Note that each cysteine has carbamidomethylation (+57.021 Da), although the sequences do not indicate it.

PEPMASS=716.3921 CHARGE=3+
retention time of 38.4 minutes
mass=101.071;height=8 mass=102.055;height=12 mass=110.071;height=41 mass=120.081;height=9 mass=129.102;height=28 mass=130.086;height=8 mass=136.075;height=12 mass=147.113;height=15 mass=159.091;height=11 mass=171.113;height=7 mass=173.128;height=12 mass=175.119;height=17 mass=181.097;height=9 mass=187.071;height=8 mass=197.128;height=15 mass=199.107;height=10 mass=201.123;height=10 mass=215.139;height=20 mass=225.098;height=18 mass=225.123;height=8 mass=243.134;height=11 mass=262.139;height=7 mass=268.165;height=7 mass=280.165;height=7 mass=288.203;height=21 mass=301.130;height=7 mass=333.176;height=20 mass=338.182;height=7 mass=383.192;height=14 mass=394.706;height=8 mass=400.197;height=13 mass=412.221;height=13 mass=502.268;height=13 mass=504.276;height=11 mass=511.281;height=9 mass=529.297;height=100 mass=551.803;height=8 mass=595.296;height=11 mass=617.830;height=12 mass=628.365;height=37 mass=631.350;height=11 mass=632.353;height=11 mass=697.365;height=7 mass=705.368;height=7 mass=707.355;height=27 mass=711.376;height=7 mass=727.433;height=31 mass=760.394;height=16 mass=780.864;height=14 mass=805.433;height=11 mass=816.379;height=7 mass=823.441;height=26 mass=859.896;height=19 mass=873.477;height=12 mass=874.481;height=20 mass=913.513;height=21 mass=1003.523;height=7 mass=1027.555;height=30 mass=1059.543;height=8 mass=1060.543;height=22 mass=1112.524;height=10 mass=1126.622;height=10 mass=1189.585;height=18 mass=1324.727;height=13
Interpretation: HSLKQTQPTVNWVVPVADK (0.99)
Molecular formula: C97H155N27O28; Calculated mass: 2146.1535 Da; Precursor error: +0.5 ppm; Matched intensity: 63%; Backbone bonds with an ion: 12 of 18; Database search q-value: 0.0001; Source protein: Epidermal growth factor receptor substrate 15-like 1 (EPS15L1, Q9UBC2); Location: 258-276
Fragment ions:
y(5)+ 529.297
H immonium 110.071
y(6)+ 628.365
y(7)+ 727.433
y(9)+ 1027.555
y(1)-H2O+ 129.102
b(7)+ 823.441
y(8)+ 913.513
y(3)+ 333.176
b(2)+ 225.098
y(1)+ 147.113
int VP 197.128
int PVAD 383.192
int VNW 400.197
b(7)++ 412.221
y(12)+ 1324.727
b(9)-H2O++ 502.268
int SL-CO 173.128
b(11)++ 617.830
W immonium 159.091
b(7)-H2O+ 805.433
int PT 199.107
y(10)+ 1126.622
int SL 201.123
int PT-H2O 181.097
b(10)-H2O++ 551.803
int AD 187.071
Q immonium 101.071
y(1)-NH3+ 130.086
b(9)-H2O+ 1003.523
int NW 301.130
y(2)+ 262.139
b(3)+ 338.182
int PVA 268.165
int VA 171.113
int PTVNWV 697.365

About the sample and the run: organism=Homo sapiens. Sample conditions: material: right atrium biopsy; clinical group: mitral valve regurgitation; fraction: 4. Enzymatic digestion was performed using trypsin. Instrument = Q Exactive; fragmentation = HCD.